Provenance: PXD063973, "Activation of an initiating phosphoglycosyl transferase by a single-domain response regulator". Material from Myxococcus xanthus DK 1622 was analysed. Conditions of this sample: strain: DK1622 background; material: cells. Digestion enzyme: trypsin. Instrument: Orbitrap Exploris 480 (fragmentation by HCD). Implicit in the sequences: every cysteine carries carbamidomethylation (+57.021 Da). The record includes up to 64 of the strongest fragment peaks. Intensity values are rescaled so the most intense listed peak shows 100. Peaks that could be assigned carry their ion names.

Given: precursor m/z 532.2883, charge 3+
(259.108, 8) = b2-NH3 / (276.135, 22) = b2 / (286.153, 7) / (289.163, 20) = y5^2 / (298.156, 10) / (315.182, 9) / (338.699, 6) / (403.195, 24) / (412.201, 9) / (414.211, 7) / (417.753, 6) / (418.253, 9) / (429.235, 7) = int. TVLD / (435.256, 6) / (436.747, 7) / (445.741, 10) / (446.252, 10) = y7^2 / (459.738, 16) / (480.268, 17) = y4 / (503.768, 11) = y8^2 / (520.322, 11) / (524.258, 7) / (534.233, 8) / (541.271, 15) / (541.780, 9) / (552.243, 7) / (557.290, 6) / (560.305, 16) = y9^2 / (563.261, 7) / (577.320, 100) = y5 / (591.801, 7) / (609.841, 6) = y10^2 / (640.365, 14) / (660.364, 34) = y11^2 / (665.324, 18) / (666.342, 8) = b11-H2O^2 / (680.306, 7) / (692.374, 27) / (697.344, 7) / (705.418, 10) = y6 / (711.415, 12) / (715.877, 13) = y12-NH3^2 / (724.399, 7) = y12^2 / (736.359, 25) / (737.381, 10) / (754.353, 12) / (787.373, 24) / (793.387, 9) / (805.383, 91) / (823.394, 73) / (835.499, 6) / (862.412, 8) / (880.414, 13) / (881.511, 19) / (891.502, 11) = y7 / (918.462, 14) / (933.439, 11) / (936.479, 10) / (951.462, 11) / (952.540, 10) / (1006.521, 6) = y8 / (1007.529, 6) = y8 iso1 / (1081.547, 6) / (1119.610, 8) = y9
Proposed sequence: FQTVLDWKPPHAR
Confidence: 0.99
Modified residues: none | Molecular formula: C75H111N21O18 | Theoretical neutral mass: 1593.8416 Da | Matched intensity: 33% | Backbone bonds with an ion: 9 of 12 | Protein's organism: Myxococcus xanthus | Observed mass: 1593.843 Da | Cleavage: one end was not made by the enzyme | Order not shown by the fragments: P10-R13